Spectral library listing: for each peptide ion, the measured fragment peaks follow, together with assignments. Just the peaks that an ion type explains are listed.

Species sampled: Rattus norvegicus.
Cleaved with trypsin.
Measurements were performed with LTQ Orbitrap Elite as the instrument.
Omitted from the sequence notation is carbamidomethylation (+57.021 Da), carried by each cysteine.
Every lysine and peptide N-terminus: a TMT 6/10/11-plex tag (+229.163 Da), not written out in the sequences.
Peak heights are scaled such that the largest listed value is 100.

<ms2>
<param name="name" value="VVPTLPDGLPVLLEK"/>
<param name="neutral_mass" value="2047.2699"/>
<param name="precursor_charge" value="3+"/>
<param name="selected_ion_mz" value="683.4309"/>
<m_z>230.170 270.108 329.238 376.277 428.310 505.321 618.407 731.497 739.491 927.621 1008.608</m_z>
<int>42 80 46 57 78 66 70 48 100 89 42</int>
<label>"intact tag" "int PDG" "b1" "y1" "b2" "y2" "y3" "y4" "b5" "y6" "b8"</label>
</ms2>
Probability correct: 99%

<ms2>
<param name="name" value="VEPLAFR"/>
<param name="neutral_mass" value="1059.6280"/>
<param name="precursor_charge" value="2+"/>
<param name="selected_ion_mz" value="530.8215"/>
<m_z>102.055 112.087 120.081 158.092 175.119 183.149 191.118 199.107 211.144 219.112 227.103 230.170 282.181 301.244 305.161 322.187 329.239 376.198 393.222 430.286 458.281 506.309 555.333 586.333 603.362 640.423 668.418 711.460 714.399 732.404 739.455</m_z>
<int>5 5 37 19 65 8 6 4 8 5 3 100 8 27 19 5 25 13 3 16 57 4 17 10 54 11 32 7 3 12 32</int>
<label>"Imm-E" "Imm-R-NH3" "Imm-F" "y1-NH3" "y1" "int PL-CO" "int AF-CO" "int EP-CO" "int PL" "int AF" "int EP" "intact tag" "int PLA" "a1" "y2-NH3" "y2" "b1" "y3-NH3" "y3" "a2" "b2" "y4" "b3" "y5-NH3" "y5" "a4" "b4" "a5" "y6-H2O" "y6" "b5"</label>
</ms2>
Probability correct: 99%

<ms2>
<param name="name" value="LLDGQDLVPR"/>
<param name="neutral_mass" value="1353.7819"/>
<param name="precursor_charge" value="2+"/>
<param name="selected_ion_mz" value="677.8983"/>
<m_z>101.071 112.087 158.092 175.119 186.087 230.170 255.145 272.172 301.115 315.259 343.254 354.214 371.240 414.200 456.339 484.324 571.366 628.388 756.453 784.430 871.473 899.459 984.560 1012.545</m_z>
<int>6 8 10 25 4 100 45 44 7 26 31 5 9 4 19 66 38 13 10 53 67 10 24 18</int>
<label>"Imm-Q" "Imm-R-NH3" "y1-NH3" "y1" "int GQ" "intact tag" "y2-NH3" "y2" "int DGQ" "a1" "b1" "y3-NH3" "y3" "int LDGQ" "b2" "y4" "b3" "b4" "b5" "y7" "b6" "y8" "b7" "y9"</label>
</ms2>
Probability correct: 99%

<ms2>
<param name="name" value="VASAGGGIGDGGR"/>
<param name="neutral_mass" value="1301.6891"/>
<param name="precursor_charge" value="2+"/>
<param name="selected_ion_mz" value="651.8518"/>
<m_z>112.088 158.092 175.119 215.115 230.170 272.135 287.099 289.162 301.244 329.238 372.282 387.164 400.275 444.183 459.313 461.207 469.299 487.308 530.349 558.344 615.368 642.846 671.311 672.386 688.335 729.409 745.359 814.495 816.395 842.492 899.514 903.429 974.465 1014.544</m_z>
<int>3 14 25 5 59 9 3 100 26 32 4 4 20 6 2 2 2 13 5 7 7 4 3 7 3 25 9 4 10 12 4 18 38 22</int>
<label>"Imm-R-NH3" "y1-NH3" "y1" "y2-NH3" "intact tag" "y3-NH3" "int GDGG" "y3" "a1" "b1" "a2" "y4-NH3" "b2" "y5-NH3" "a3" "y5" "b3-H2O" "b3" "a4" "b4" "b5" "p-H2O^2+" "y8-NH3" "b6" "y8" "b7" "y9" "a8" "y10" "b8" "b9" "y11" "y12" "b10"</label>
</ms2>
Probability correct: 99%

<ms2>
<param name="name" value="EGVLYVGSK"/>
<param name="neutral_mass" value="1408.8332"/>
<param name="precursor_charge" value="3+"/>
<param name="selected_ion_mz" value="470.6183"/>
<m_z>102.055 136.076 223.153 230.170 251.663 301.197 331.218 359.213 376.276 416.234 463.307 487.308 502.319 515.303 520.329 600.390 619.398 628.387 763.454 782.468 791.451</m_z>
<int>4 100 4 56 8 4 5 12 28 20 8 25 36 72 73 12 20 77 7 3 22</int>
<label>"Imm-E" "Imm-Y" "y2-H2O^2+" "intact tag" "y3-H2O^2+" "y4-H2O^2+" "a1" "b1" "y1" "b2" "y2" "a3" "y3-H2O" "b3" "y3" "a4" "y4" "b4" "a5" "y5" "b5"</label>
</ms2>
Probability correct: 99%